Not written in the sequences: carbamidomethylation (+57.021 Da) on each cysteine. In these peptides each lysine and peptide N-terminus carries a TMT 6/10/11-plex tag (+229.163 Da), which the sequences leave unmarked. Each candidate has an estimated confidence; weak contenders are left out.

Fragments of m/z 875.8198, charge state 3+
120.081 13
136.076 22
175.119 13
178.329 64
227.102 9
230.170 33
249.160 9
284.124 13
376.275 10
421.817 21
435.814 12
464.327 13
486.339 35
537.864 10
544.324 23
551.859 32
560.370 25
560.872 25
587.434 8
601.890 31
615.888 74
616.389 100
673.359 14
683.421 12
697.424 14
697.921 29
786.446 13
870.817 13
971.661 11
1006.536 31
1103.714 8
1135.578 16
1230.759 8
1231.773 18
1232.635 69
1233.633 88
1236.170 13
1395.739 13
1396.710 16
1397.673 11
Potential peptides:
1. KLGLTMQYPEGYLEALANR	99%
Modified residues: only the fixed ones; Theoretical neutral mass: 2624.4402 Da; Intensity explained: 63%; Cleavages seen: 12 of 18; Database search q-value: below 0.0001; Protein match: E3 ubiquitin-protein ligase UHRF1 (UHRF1, Q96T88); Location: 600-618; Species: Homo sapiens
Ion assignments:
120.081 13 unknown
136.076 22 Imm-Y
175.119 13 y(1)
178.329 64 unknown
227.102 9 unknown
230.170 33 tag ion
249.160 9 unknown
284.124 13 int(PEG)
376.275 10 unknown
421.817 21 unknown
435.814 12 b(4)²⁺
464.327 13 unknown
486.339 35 b(5)²⁺
537.864 10 unknown
544.324 23 y(5)
551.859 32 b(6)²⁺
560.370 25 unknown
560.872 25 unknown
587.434 8 b(1)
601.890 31 unknown
615.888 74 b(7)²⁺
616.389 100 b(7)²⁺ M+1
673.359 14 y(6)
683.421 12 unknown
697.424 14 b(8)²⁺
697.921 29 unknown
786.446 13 y(7)
870.817 13 unknown
971.661 11 b(5)
1006.536 31 y(9)
1103.714 8 unknown
1135.578 16 y(10)
1230.759 8 b(7)
1231.773 18 unknown
1232.635 69 y(11)
1233.633 88 y(11) M+1
1236.170 13 unknown
1395.739 13 unknown
1396.710 16 unknown
1397.673 11 unknown

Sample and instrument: The sample derives from Homo sapiens. Sample details: material: cultured cells. Protease: trypsin. Instrument and fragmentation method: Orbitrap Fusion Lumos, HCD.